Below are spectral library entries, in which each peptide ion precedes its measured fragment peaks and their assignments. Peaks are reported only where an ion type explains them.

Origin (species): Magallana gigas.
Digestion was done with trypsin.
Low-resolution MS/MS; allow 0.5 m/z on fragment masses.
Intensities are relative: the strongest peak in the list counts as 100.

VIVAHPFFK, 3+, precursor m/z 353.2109
185.1	13	a2
213.1	11	b2
269.8	2	y4^2+
338.4	4	y5^2+
423.4	100	y7^2+
480.0	12	y8^2+
520.3	4	b5
Confidence: secure

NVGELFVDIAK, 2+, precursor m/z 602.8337
186.1	10	a2
214.1	13	b2
400.2	7	b4
446.3	10	y4
513.3	10	b5
545.4	15	y5
546.4	7	y5 isotope
593.6	66	p-H2O^2+
660.3	5	b6
692.4	21	y6
693.5	5	y6 isotope
805.5	21	y7
806.5	7	y7 isotope
934.5	5	y8
987.4	6	b9
991.5	100	y9
992.5	35	y9 isotope
Confidence: secure

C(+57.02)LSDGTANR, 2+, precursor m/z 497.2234
246.2	22	a2
274.2	15	b2
289.3	2	y2
361.3	8	b3
461.3	5	y4
476.2	11	b4
477.3	3	b4 isotope
488.4	100	p-H2O^2+
518.3	12	y5
519.3	3	y5 isotope
633.3	11	y6
687.4	4	b7-H2O
702.3	4	y7-H2O
720.4	64	y7
721.3	15	y7 isotope
Confidence: secure

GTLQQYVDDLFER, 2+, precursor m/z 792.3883
254.2	6	b3-H2O
304.3	11	y2
382.3	5	b4-H2O
400.3	7	b4
451.3	36	y3
452.3	6	y3 isotope
510.3	12	b5-H2O
528.3	23	b5
564.3	46	y4
565.4	11	y4 isotope
647.8	25	y10-H2O^2+
656.7	31	y10^2+
662.5	6	y5-NH3
679.4	44	y5
680.4	10	y5 isotope
691.4	32	b6
713.6	38	y11^2+
754.9	8	y12-H2O^2+
772.3	27	b7-H2O
783.4	51	p-H2O^2+
893.5	93	y7
894.5	32	y7 isotope
905.5	14	b8
1020.5	7	b9
1056.5	100	y8
1057.5	58	y8 isotope
1115.6	12	b10-H2O
1133.6	17	b10
1134.5	9	b10 isotope
1167.5	10	y9-NH3
1168.5	8	y9-NH3 isotope
1184.5	52	y9
1185.6	29	y9 isotope
1262.6	7	b11-H2O
1280.6	8	b11
1312.6	8	y10
1409.7	5	b12
Confidence: secure